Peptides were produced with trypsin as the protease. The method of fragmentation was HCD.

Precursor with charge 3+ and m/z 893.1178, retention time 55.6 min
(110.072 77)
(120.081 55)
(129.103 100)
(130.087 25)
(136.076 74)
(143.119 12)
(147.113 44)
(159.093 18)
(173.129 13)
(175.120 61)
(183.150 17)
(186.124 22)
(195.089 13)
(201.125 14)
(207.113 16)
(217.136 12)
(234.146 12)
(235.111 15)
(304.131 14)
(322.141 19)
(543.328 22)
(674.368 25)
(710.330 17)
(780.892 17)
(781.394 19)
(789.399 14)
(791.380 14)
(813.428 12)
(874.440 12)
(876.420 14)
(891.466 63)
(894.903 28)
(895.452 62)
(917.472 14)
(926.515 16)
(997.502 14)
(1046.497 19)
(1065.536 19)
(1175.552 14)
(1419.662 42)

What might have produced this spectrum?
YASILHGAIFGKPFEEQDMPASLR [99%]

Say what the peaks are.
H immonium: 110.072
F immonium: 120.081
Y immonium: 136.076
int. SI-CO: 173.129
y1: 175.120
int. GK: 186.124
int. HG: 195.089
int. SI: 201.125
a2: 207.113
b2: 235.111
b3-H2O: 304.131
b3: 322.141
y5: 543.328
y6: 674.368
y12^2: 710.330
y7: 789.399
b8: 813.428
y15^2: 876.420
b9: 926.515
y9: 1046.497
y19^2: 1065.536
y10: 1175.552
y12: 1419.662

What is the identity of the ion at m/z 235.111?
Ion: b2. m/z: 235.111. Corresponds to the first 2 residues (YA), charge 1+.

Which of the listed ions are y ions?
y1, y5, y6, y7, y9, y10, y12, y15 and y19.

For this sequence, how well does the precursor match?
Calculated m/z: 893.1196; error: -2.0 ppm.

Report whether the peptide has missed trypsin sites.
There are none.